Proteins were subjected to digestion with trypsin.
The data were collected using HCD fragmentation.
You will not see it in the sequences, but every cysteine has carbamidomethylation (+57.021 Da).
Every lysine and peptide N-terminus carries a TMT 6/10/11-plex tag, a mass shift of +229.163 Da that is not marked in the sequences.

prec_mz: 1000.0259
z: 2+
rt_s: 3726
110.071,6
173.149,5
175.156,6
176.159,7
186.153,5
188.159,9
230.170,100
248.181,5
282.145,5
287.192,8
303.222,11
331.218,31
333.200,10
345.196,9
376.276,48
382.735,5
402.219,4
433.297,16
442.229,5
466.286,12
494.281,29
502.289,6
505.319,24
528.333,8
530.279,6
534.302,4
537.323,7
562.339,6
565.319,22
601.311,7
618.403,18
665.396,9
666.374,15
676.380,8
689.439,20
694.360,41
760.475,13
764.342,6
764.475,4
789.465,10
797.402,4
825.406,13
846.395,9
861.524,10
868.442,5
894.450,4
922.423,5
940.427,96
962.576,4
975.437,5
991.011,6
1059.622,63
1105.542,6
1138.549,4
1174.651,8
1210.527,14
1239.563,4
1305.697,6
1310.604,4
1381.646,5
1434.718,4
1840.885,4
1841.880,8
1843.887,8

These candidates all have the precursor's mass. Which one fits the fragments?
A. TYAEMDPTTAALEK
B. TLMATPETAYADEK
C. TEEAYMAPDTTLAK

TYAEMDPTTAALEK, candidate A. Matched b and y ion counts: 18 for A, 3 for B and 2 for C.

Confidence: very high, 99%
Peak annotations: cleaved tag = 230.170; a1 = 303.222; b1 = 331.218; y1 = 376.276; int PTTAA = 442.229; a2 = 466.286; b2 = 494.281; y2 = 505.319; a3 = 537.323; b3 = 565.319; y3 = 618.403; y4 = 689.439; b4 = 694.360; y5 = 760.475; a5 = 797.402; b5 = 825.406; y6 = 861.524; b6-H2O = 922.423; b6 = 940.427; y7 = 962.576; y8 = 1059.622; y9 = 1174.651; y10 = 1305.697; b10 = 1310.604; b11 = 1381.646
Probably co-isolated: LGQHVVGM[+15.9949]APLSVGSLDDEPGGETETR (3+), giving b3 = 528.333; b4 = 665.396; y8 = 846.395; y9 = 975.437